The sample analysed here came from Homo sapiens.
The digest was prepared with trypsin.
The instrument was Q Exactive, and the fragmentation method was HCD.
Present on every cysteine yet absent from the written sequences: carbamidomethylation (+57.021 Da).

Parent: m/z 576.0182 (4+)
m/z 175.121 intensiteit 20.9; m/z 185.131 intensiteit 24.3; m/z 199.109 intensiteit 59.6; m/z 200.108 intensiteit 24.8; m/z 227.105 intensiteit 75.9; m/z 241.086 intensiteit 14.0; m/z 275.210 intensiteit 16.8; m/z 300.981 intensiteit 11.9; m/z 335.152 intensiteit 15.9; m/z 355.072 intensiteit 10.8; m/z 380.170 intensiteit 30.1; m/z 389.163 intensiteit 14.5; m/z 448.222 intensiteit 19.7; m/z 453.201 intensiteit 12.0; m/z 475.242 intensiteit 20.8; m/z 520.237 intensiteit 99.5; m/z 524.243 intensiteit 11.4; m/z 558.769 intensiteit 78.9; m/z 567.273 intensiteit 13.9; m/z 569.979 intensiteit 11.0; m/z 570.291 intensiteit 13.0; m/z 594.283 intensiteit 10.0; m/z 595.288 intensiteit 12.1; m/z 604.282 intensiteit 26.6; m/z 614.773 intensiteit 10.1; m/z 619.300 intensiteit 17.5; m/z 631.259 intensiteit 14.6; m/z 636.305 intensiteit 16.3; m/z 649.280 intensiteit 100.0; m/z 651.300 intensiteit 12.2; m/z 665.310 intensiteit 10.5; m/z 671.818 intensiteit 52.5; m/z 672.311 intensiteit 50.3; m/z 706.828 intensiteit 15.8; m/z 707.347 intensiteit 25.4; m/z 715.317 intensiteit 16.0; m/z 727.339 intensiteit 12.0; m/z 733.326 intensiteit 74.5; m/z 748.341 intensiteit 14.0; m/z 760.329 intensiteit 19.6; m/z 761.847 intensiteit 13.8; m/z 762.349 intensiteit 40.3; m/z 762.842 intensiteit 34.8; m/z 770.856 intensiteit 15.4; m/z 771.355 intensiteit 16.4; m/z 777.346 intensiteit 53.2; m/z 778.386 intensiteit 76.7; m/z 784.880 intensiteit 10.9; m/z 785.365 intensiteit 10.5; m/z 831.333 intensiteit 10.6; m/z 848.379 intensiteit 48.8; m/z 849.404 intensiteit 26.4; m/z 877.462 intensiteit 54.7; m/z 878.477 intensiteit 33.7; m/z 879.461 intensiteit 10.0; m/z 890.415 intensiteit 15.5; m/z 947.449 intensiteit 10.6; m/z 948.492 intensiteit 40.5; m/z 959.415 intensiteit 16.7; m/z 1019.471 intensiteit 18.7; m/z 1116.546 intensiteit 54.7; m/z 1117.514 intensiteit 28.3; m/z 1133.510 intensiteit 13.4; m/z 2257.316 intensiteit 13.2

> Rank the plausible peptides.
#1 KSCVEEPEPEPEAAEGDGDKK [0.99]

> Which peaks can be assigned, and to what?
mz,ion
520.237,b9-NH3 2+
558.769,y11 2+
733.326,b6
199.109,b2-NH3
1116.546,y11
777.346,b14 2+
671.818,y13 2+
604.282,b5
475.242,b4
1019.471,y10
619.300,y6
275.210,y2
959.415,b8
715.317,b6-H2O
890.415,y9
748.341,y7
727.339,y14-H2O 2+
453.201,int EPEP
524.243,int PEPEA
614.773,y12-NH3 2+

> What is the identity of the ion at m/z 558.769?
What appears at m/z 558.769 is y11 2+, namely the last 11 residues (PEAAEGDGDKK), charge 2+.